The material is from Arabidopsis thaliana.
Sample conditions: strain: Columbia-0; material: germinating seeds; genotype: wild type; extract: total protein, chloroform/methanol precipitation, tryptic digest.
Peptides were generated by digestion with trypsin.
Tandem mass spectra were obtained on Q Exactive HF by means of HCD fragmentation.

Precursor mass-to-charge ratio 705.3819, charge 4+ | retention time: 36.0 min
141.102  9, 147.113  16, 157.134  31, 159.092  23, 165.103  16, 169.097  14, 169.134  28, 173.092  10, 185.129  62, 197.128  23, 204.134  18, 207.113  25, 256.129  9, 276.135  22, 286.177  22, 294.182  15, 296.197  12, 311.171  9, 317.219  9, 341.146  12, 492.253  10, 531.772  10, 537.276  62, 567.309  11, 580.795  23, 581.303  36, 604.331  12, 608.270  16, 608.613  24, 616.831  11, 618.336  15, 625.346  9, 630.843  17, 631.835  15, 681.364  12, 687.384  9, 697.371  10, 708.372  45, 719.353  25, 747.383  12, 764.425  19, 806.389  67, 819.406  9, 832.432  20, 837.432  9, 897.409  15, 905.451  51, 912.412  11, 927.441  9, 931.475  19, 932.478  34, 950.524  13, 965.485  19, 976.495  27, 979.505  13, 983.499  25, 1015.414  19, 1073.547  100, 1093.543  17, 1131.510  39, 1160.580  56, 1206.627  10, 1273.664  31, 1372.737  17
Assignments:
ion	m/z
y10	1073.55
y7	806.39
y10²⁺	537.28
b2	185.13
y11	1160.58
y8	905.45
a2	157.13
y12	1273.66
int PV-CO	169.13
y9	976.50
y6	719.35
y11²⁺	580.80
int PV	197.13
imm. W	159.09
b3	286.18
b14-H2O²⁺	764.43
y13	1372.74
y1	147.11
int PA	169.10
int PDQ	341.15
int PVV	296.20
y5	604.33
b11-H2O²⁺	616.83
int AT	173.09
int PVNWK	625.35
int PVN	311.17
int SPA	256.13
int PA-CO	141.10
Likeliest peptide: IATPVNWKPDQPVVISPAVSDEEAKK
Estimated confidence: high, 90%
Mods: none
Theoretical neutral mass: 2817.4913 Da
Mass error: +2.6 ppm
Intensity explained: 56%
Cleavages seen: 12 of 25
Organism: Arabidopsis thaliana
Precursor neutral mass: 2817.498 Da
Residues the ladder does not order: I1-A2, P4-V13, E22-K25